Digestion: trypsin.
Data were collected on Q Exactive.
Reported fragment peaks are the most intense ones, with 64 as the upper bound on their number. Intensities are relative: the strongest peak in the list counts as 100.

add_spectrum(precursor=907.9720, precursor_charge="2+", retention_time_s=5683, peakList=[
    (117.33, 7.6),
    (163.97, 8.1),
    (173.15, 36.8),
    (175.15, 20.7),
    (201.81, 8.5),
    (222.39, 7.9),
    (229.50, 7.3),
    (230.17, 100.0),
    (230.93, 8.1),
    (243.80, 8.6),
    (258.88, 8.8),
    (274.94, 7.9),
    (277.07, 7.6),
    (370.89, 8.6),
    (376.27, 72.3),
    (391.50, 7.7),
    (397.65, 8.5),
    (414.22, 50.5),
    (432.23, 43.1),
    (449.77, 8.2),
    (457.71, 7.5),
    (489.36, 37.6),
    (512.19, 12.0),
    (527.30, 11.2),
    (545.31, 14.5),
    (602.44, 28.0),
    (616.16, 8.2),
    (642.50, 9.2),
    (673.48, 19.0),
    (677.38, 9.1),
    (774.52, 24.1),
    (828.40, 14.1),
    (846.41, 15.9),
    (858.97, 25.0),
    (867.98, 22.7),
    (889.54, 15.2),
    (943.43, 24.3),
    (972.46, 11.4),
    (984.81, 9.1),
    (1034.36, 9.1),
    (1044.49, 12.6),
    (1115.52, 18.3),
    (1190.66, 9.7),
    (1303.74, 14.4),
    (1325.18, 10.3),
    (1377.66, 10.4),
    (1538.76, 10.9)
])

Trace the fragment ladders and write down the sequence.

A precursor at m/z 907.9720 with charge 2+ means a neutral mass of 1813.929 Da.

y series, C-terminal residue first, counted from water plus a proton (19.018):
y1 376.27: +357.25 = K(+229.16)
y2 489.36: +113.09 = L/I
y3 602.44: +113.08 = L/I
y4 673.48: +71.04 = A
y5 774.52: +101.04 = T
y6 889.54: +115.02 = D
y8 1190.66: +301.12 = tentatively D + W, order unknown
y9 1303.74: +113.08 = L/I
Step from the final y ion to the whole peptide (MH+): 511.20 = a gap, not read here

Sequence with mass gaps: (511.20 Da)L(301.12 Da)DTALLK[+229.1629]. Read L as L or I.

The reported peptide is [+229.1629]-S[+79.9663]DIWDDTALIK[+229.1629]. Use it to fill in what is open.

511.20: [+229.1629]-S[+79.9663]D, 511.188 by calculation
301.12: WD, 301.106 by calculation
Peptide mass: 1813.927 Da (calculated).

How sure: high, 99%
Ions assigned:
  230.17 whole tag
  376.27 y1
  414.22 b2-H3PO4
  489.36 y2
  512.19 b2
  527.30 b3-H3PO4
  602.44 y3
  673.48 y4
  774.52 y5
  828.40 b5-H3PO4
  858.97 precursor-H3PO4^2
  889.54 y6
  943.43 b6-H3PO4
  1115.52 b8-H3PO4
  1190.66 y8
  1303.74 y9